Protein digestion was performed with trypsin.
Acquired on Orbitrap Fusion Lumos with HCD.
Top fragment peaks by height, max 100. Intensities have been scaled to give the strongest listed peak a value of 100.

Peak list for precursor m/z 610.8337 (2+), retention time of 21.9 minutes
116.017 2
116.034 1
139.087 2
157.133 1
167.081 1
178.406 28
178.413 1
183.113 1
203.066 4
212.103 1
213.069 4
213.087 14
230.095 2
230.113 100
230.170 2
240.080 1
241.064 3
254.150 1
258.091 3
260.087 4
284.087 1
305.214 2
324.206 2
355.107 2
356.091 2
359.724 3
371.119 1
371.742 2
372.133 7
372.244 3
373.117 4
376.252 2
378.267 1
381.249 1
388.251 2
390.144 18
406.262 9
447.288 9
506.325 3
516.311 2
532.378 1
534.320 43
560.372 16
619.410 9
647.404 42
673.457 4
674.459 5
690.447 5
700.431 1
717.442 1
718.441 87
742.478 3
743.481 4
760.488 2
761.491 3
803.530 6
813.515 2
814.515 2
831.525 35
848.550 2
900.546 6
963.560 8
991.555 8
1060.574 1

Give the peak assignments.
230.11 y2 +PN | 390.14 y3 +C[+57.0215] | 406.26 b1 +[+304.2071]-T | 534.32 b2 +Q | 647.40 b3 +I | 718.44 b4 +A | 831.53 b5 +I | 991.56 b6 +C[+57.0215] | 116.03 y1-NH3 | 212.10 y2-H2O | 213.09 y2-NH3 | 372.13 y3-H2O | 373.12 y3-NH3 | 516.31 b2-H2O | 700.43 b4-H2O | 813.52 b5-H2O | 378.27 a1 | 506.33 a2 | 619.41 a3 | 690.45 a4 | 803.53 a5 | 963.56 a6 | 230.10 C[+57.0215]P-CO internal | 258.09 C[+57.0215]P internal | 305.21 intact tag

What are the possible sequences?
[+304.2071]-TQIAIC[+57.0215]PN, 0.99

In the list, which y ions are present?
y2 and y3.

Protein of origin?
Actin-related protein 2/3 complex subunit 1B (ARPC1B, O15143), residues 21 to 28.